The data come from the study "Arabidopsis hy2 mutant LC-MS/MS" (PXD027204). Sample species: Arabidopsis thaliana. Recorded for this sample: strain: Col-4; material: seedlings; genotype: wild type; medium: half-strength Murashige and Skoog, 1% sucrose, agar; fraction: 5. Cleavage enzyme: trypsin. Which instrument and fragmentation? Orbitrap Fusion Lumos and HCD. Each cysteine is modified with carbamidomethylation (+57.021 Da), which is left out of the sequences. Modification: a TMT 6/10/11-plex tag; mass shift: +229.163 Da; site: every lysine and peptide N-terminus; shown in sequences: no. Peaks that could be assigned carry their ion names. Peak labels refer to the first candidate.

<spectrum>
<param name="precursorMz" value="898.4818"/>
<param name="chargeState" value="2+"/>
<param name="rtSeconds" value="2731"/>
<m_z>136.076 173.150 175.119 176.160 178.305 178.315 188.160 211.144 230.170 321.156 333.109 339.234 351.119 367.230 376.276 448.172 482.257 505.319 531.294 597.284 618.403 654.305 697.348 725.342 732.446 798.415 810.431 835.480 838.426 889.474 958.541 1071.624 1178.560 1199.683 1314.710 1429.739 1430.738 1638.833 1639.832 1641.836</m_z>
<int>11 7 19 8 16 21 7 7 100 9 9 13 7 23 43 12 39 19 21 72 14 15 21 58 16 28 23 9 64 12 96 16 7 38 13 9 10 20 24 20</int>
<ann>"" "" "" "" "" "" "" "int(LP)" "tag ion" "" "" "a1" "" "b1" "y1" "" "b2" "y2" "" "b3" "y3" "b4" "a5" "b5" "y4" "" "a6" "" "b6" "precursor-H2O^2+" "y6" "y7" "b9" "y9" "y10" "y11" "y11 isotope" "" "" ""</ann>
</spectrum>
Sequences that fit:
- HDDGALPENLEK - confident
Chemical formula: C72[13C]8H128N18[15N]2O26; Calculated monoisotopic mass: 1794.9518 Da; Precursor mass error: -1.5 ppm; Observed mass: 1794.949 Da; Order not shown by the fragments: P7-E8